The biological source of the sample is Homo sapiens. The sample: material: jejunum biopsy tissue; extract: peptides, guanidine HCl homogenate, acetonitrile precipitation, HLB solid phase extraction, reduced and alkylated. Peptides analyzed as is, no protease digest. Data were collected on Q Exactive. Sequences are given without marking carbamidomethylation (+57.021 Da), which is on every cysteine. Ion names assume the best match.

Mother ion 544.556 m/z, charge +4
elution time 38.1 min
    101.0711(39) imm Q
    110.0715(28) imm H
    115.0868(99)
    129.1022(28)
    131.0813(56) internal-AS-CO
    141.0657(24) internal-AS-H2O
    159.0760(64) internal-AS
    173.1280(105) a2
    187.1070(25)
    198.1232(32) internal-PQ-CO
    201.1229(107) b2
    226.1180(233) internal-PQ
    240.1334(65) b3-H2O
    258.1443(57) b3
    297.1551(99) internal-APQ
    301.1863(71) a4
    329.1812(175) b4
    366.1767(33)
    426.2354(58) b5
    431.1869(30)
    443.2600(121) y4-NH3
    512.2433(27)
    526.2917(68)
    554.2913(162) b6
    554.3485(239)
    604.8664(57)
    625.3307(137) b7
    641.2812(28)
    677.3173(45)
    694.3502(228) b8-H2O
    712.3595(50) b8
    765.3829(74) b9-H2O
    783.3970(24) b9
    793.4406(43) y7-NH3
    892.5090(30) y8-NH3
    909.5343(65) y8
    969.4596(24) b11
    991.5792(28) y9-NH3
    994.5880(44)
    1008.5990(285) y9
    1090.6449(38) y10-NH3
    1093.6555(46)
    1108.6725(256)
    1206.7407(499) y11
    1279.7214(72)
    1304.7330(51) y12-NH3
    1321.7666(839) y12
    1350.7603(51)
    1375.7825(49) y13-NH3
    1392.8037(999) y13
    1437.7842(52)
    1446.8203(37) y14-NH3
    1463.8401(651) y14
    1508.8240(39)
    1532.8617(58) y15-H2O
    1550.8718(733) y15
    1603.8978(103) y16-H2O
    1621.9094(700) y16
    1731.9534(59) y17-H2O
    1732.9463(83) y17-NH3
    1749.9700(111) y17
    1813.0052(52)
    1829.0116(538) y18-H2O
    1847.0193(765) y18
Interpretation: LSGAPQASAADVVVVHGRRTAI (99%)
Matched intensity: 87%
Cleavages seen: 12 of 21
Neutral mass: 2174.195 Da
Order not shown by the fragments: L1-S2, V15-I22